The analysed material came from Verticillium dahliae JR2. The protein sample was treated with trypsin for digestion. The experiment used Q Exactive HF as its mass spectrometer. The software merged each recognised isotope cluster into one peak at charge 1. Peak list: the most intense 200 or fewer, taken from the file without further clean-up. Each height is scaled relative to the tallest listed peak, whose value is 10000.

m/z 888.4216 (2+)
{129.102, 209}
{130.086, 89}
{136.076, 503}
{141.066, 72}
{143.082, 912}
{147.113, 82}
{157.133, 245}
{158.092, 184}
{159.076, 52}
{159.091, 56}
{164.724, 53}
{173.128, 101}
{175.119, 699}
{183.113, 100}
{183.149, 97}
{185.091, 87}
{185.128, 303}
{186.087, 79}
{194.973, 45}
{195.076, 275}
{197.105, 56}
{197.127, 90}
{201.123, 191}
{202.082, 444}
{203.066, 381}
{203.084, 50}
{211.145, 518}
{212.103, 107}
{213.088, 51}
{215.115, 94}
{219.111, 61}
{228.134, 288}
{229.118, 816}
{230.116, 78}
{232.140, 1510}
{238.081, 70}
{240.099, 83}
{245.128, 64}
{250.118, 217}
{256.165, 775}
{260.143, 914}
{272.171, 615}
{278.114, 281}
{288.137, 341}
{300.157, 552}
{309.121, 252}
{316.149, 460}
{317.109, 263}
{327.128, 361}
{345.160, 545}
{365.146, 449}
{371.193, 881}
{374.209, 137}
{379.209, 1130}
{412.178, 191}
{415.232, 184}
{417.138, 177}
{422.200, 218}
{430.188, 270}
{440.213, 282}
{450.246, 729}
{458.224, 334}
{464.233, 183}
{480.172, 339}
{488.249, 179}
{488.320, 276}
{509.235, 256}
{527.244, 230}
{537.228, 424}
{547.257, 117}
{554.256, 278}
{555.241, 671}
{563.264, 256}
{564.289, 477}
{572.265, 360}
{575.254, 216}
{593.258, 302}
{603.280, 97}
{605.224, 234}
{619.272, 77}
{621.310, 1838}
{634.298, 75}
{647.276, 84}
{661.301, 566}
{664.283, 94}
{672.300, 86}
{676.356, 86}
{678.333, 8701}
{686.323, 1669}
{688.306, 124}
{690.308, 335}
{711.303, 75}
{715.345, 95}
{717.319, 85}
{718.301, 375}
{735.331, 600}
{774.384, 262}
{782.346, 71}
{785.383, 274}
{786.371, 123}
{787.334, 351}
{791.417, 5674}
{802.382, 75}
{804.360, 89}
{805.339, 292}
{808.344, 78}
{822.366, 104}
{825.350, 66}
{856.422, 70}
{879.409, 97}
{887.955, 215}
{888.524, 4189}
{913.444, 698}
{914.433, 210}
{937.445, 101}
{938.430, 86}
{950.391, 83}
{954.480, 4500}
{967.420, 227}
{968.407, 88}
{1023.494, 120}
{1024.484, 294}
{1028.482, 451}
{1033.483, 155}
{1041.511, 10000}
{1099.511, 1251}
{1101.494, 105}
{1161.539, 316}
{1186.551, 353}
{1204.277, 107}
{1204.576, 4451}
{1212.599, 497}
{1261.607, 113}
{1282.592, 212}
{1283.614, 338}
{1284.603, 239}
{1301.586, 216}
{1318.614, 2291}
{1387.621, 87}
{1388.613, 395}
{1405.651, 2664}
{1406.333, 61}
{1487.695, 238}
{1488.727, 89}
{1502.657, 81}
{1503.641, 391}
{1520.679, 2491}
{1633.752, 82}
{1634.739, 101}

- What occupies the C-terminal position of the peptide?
  Arginine [R].

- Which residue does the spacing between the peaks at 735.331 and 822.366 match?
  Taking the difference yields 87.035, in agreement with serine (S), residue mass 87.032.

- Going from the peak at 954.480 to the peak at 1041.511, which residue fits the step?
  Delta = 87.031; match: serine (S) (residue mass 87.032).

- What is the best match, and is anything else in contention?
  AALDSNYSYLGGNAFGR (99%)

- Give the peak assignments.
  175.119 y1, 232.140 y2, 379.209 y3, 450.246 y4, 564.289 y5, 621.310 y6, 678.333 y7, 791.417 y8, 954.480 y9, 1041.511 y10, 1204.576 y11, 1318.614 y12, 1405.651 y13, 1520.679 y14, 1633.752 y15, 143.082 b2, 256.165 b3, 371.193 b4, 458.224 b5, 572.265 b6, 735.331 b7, 822.366 b8, 158.092 y1-NH3, 215.115 y2-NH3, 547.257 y5-NH3, 661.301 y7-NH3, 774.384 y8-NH3, 937.445 y9-NH3, 1023.494 y10-H2O, 1024.484 y10-NH3, 1301.586 y12-NH3, 1388.613 y13-NH3, 1502.657 y14-H2O, 1503.641 y14-NH3, 440.213 b5-H2O, 554.256 b6-H2O, 555.241 b6-NH3, 717.319 b7-H2O, 718.301 b7-NH3, 804.360 b8-H2O, 805.339 b8-NH3, 967.420 b9-H2O, 968.407 b9-NH3, 879.409 precursor-H2O(2+), 157.133 int. AL-CO, 185.128 int. AL, 186.087 int. NA, 201.123 int. LD-CO, 202.082 int. SN, 203.066 int. DS, 219.111 int. AF, 228.134 int. LGG, 229.118 int. LD, 250.118 int. NY-CO, 278.114 int. NY, 300.157 int. ALD, 316.149 int. LDS, 317.109 int. DSN, 365.146 int. SNY, 480.172 int. DSNY, 136.076 imm. Y, 203.084 int. SN M+1

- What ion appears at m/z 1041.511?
  Peak at m/z 1041.511, assigned y10: the last 10 residues (SYLGGNAFGR), charge 1+.

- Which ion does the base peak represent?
  The ion observed at m/z 1041.511 is y10. It represents the last 10 residues (SYLGGNAFGR), charge 1+.

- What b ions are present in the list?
  b2, b3, b4, b5, b6, b7 and b8.